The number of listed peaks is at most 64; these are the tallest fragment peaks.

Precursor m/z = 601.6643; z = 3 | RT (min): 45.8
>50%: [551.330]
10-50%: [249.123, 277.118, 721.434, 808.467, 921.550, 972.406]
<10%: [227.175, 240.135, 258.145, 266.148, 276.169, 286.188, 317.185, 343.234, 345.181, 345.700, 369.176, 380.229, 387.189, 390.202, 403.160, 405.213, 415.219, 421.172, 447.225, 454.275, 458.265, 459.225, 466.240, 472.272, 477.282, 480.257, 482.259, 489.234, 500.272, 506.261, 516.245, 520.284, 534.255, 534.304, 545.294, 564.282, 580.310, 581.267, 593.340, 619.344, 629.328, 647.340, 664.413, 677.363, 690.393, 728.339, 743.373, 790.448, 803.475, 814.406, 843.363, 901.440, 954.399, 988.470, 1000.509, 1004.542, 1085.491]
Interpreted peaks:
y5 580.310
y6 +Y 743.373
y7 +A 814.406
y8 +S 901.440
y9 +V 1000.509
b4 480.257
b5 +L 593.340
b6 +P 690.393
b6^2+ 345.700
b7 +L 803.475
b12-17^2+ 647.340
Candidates, best first:
  LTHQLPLVSAYSQFAK | strong
PTMs: none
Calculated monoisotopic mass: 1801.9727 Da
Intensity explained: 10%
Cleavages seen: 8 of 15
Organism: Arabidopsis thaliana
Residues whose order the peaks leave open: L1-Q4, S12-K16

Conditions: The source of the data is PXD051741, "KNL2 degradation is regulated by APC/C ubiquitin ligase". Taxon: Arabidopsis thaliana. GS-tagged KNL2 was affinity-purified on IgG magnetic beads from PSB-D cell extracts, separated by SDS-PAGE, and the gel lanes were sliced and digested in-gel with trypsin. Peptides were run on a C18 nanoLC coupled to a maXis plus UHR-QTOF with DDA and CID. Experimental condition: extract: IgG bead affinity purification, in-gel tryptic digest. enzyme=trypsin. Analysis was carried out on maXis.